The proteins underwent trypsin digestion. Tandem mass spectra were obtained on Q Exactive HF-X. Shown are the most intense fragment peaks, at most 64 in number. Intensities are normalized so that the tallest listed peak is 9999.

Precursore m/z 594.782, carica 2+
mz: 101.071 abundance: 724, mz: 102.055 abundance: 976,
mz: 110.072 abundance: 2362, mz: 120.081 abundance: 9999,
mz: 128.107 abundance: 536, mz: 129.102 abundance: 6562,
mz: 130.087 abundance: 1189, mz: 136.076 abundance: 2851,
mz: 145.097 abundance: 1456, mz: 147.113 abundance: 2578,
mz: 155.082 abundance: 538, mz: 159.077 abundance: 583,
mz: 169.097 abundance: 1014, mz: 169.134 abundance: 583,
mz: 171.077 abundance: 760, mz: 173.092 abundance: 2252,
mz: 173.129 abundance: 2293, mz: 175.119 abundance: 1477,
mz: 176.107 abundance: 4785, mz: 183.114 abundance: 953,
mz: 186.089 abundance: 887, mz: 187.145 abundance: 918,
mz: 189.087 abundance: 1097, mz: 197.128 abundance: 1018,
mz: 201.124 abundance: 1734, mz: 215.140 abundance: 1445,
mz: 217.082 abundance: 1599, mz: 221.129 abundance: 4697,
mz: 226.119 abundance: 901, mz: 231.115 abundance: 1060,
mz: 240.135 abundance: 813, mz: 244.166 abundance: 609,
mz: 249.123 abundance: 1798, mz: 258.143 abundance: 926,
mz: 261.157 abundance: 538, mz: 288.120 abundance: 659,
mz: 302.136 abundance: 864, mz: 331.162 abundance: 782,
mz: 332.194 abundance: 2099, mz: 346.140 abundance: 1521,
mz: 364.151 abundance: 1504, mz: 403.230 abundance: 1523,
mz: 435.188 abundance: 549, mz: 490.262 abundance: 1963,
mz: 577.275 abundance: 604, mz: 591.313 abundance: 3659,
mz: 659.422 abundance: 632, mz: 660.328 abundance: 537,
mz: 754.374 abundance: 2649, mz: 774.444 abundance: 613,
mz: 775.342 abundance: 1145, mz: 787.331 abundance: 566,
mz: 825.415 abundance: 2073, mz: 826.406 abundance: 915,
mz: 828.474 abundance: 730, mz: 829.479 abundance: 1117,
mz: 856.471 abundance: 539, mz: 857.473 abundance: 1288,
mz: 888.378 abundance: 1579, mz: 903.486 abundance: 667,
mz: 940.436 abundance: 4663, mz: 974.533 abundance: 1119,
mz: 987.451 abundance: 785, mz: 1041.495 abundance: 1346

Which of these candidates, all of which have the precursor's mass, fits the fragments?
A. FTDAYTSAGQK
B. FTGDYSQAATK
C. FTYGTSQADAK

FTDAYTSAGQK, candidate A.

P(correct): 0.99
Fragment matches: 147.113 -> y1 +K; 332.194 -> y3 +GQ; 403.230 -> y4 +A; 490.262 -> y5 +S; 591.313 -> y6 +T; 754.374 -> y7 +Y; 825.415 -> y8 +A; 940.436 -> y9 +D; 1041.495 -> y10 +T; 249.123 -> b2 +FT; 364.151 -> b3 +D; 435.188 -> b4 +A; 129.102 -> y1-H2O; 130.087 -> y1-NH3; 258.143 -> y2-NH3; 231.115 -> b2-H2O; 346.140 -> b3-H2O; 221.129 -> a2; 159.077 -> int(SA); 171.077 -> int(TS-H2O); 186.089 -> int(GQ); 189.087 -> int(TS); 217.082 -> int(TD); 288.120 -> int(TDA); 101.071 -> imm(Q); 120.081 -> imm(F); 136.076 -> imm(Y)